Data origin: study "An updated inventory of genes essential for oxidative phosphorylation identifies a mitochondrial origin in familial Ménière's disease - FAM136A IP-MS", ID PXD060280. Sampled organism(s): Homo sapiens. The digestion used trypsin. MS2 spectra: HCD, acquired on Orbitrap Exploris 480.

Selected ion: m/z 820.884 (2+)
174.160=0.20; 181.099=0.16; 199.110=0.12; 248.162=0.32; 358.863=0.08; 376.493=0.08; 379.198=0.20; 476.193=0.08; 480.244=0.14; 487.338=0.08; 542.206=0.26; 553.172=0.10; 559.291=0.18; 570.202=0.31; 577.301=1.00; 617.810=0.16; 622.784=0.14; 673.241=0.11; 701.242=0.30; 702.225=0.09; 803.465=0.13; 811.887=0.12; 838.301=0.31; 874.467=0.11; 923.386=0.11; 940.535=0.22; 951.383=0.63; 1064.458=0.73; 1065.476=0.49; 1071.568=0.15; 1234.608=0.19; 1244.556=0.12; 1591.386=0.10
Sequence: CVDDHMHLIPTMTK
Confidence: 0.99
Chemical formula: C69H113N19O21S3 | Monoisotopic mass: 1639.7521 Da | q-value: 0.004 | From protein: Protein FAM136A (FAM136A, Q96C01) | Location: 114-127 | Precursor neutral mass: 1639.753 Da | Order taken from the database: C1-H5, T13-K14
Labelled peaks: 181.10 is internal PT-H2O, 199.11 is internal PT, 248.16 is y2+, 379.20 is y3+, 476.19 is b8++, 480.24 is y4+, 542.21 is a5+, 559.29 is y5-H2O+, 570.20 is b5+, 577.30 is y5+, 622.78 is b11-H2O++, 673.24 is a6+, 701.24 is b6+, 803.47 is y7+, 811.89 is precursor-H2O++, 838.30 is b7+, 923.39 is a8+, 940.54 is y8+, 951.38 is b8+, 1064.46 is b9+, 1071.57 is y9+, 1244.56 is b11-H2O+